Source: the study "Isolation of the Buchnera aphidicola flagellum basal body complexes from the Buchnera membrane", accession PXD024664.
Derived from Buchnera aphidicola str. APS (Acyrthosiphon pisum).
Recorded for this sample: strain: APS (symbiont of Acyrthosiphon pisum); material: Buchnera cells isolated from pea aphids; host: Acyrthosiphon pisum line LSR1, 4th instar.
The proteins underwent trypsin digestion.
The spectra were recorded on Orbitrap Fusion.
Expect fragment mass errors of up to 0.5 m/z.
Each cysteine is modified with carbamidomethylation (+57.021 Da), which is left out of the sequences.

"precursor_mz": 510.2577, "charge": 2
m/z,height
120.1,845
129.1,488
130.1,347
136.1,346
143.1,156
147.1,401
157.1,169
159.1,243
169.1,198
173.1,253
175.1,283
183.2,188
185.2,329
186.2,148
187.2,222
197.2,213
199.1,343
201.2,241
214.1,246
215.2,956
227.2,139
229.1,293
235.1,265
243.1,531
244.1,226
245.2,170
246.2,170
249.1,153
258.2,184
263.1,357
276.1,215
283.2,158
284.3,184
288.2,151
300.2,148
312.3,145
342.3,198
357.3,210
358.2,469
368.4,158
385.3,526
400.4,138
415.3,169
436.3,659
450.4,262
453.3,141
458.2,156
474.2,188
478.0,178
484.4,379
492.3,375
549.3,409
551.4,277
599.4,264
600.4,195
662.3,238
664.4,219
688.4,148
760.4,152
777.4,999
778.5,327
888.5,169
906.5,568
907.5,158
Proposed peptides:
#1 LEDLLCEK, 0.99
Modifications: only the fixed ones
Molecular formula: C43H74N10O16S
Mass error: +0.3 ppm
Intensity explained: 38%
Protein: Flagellar hook-associated protein 1 (flgK, P57428)
Residues the ladder does not order: none
Ion assignments:
ion	m/z
y1-H2O	129.1
y1	147.1
a2	215.2
b2	243.1
y2-H2O	258.2
y2	276.1
b3	358.2
y3	436.3
b4-H2O	453.3
y4	549.3
y5	662.3
y6-NH3	760.4
y6	777.4
y6 isotope	778.5
y7-H2O	888.5
y7	906.5
y7 isotope	907.5